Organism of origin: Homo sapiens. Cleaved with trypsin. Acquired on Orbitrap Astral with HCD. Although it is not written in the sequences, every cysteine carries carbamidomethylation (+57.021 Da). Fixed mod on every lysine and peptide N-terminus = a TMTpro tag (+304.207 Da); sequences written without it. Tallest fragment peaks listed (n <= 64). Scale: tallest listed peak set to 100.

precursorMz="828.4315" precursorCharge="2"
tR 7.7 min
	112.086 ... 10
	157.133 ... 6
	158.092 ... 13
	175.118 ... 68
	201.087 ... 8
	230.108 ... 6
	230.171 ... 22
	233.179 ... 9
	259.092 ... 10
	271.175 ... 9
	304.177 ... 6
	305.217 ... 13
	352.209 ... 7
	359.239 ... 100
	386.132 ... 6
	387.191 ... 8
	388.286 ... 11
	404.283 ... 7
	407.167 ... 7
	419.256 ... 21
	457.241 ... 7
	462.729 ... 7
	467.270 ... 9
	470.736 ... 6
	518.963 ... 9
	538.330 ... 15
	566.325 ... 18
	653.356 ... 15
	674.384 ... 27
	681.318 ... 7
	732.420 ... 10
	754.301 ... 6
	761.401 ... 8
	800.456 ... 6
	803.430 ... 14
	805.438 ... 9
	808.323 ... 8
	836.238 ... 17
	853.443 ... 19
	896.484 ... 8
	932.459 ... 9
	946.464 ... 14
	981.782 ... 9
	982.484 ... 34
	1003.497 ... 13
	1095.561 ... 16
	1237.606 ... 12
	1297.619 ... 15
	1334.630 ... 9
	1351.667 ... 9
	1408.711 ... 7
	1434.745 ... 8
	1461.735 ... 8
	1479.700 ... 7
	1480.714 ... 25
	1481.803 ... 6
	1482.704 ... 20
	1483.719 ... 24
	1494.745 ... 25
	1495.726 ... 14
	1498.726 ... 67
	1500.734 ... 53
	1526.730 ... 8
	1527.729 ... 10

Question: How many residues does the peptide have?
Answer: Residue count: 12.

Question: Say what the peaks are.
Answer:
y1 +R: 175.118
y3 +AI: 359.239
y6 +ISD: 674.384
y7 +E: 803.430
y8 +E: 932.459
y9 +A: 1003.497
y11 +FS: 1237.606
b1 +N: 419.256
b2 +F: 566.325
b3 +S: 653.356
b5 +AE: 853.443
b6 +E: 982.484
b7 +I: 1095.561
b9 +SD: 1297.619
y1-NH3: 158.092
y2-NH3: 271.175
y4-NH3: 457.241
a2: 538.330
int. AE: 201.087
int. EE: 259.092
immonium R-NH3: 112.086

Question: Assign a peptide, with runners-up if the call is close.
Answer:
1) NFSAEEISDAIR - 99%